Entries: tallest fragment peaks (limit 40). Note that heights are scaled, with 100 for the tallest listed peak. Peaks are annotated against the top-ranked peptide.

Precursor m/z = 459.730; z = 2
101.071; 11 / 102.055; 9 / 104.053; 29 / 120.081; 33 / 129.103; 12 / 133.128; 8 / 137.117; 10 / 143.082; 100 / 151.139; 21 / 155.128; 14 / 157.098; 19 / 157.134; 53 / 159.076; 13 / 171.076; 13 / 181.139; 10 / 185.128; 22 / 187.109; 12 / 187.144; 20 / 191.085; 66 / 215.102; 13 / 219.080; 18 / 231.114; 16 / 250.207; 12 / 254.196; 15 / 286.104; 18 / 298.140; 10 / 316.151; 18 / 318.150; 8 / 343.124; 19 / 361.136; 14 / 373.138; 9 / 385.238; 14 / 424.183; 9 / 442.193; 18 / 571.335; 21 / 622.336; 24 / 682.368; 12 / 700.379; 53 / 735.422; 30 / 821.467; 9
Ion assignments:
102.055 → immonium E
104.053 → immonium M
137.117 → y1-18
155.128 → y1
191.085 → a2
219.080 → b2
254.196 → y2
298.140 → internal ESV-18
316.151 → internal ESV
318.150 → internal SVM
385.238 → y3
571.335 → y5
682.368 → y6-18
700.379 → y6
Top candidate: SMESVMVK[Label:13C(6)15N(2)], 0.99
Chemical formula: C31[13C]6H67N7[15N]2O13S2; Theoretical neutral mass: 917.4442 Da; Share of listed intensity explained: 36%; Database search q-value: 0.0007; Protein match: DNA-directed RNA polymerase II subunit RPB1 (POLR2A, P24928); Taxon: Homo sapiens; Neutral mass: 917.445 Da; Order not fixed by the main ion series: S1-M2, S4-V5

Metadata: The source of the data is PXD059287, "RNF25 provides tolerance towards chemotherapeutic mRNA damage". Sample species: Homo sapiens. Digestion enzyme: trypsin. The fragmentation method was HCD, and the measurements were made on Q Exactive Plus.